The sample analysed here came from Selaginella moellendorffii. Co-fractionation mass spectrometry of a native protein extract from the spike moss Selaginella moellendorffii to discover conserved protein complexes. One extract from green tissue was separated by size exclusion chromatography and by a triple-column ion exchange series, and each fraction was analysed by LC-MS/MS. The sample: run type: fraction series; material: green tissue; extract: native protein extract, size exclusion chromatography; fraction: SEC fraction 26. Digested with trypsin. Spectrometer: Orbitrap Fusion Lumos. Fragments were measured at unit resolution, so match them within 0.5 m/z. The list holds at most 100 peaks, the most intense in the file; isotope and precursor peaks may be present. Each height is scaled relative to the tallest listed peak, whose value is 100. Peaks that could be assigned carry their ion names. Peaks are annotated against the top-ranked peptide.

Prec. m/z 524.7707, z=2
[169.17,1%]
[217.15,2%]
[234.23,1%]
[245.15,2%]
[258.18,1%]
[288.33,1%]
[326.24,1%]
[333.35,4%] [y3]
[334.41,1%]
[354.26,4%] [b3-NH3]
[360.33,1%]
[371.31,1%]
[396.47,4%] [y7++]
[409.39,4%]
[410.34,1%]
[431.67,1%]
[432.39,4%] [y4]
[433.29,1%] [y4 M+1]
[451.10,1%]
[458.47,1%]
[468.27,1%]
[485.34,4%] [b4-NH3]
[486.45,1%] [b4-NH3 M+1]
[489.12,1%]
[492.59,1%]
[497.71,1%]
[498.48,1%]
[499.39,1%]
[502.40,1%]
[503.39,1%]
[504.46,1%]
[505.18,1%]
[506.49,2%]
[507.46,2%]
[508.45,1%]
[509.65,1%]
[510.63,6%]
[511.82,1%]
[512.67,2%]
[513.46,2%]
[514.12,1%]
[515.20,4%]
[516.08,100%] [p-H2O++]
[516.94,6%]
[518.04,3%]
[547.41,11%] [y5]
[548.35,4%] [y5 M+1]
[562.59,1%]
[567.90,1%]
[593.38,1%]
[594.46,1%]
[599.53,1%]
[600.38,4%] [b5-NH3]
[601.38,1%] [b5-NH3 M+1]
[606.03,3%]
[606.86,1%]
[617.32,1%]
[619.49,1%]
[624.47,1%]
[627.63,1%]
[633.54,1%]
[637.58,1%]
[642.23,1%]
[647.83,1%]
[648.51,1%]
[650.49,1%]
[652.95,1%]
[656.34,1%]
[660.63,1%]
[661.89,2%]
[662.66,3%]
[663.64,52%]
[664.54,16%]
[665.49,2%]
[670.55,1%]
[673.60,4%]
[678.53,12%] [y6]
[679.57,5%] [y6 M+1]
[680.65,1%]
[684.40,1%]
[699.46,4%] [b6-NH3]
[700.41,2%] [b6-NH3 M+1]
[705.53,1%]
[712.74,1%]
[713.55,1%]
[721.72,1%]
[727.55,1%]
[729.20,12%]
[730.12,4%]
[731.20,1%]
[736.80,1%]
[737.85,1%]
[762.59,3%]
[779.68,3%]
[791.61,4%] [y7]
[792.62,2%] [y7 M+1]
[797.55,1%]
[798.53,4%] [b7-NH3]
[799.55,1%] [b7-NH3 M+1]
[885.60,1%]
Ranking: {"QEIMDVVSK": "99%"}
PTMs: none
Theoretical neutral mass: 1047.5270 Da
Precursor error: -0.2 ppm
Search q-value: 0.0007
Neutral mass: 1047.527 Da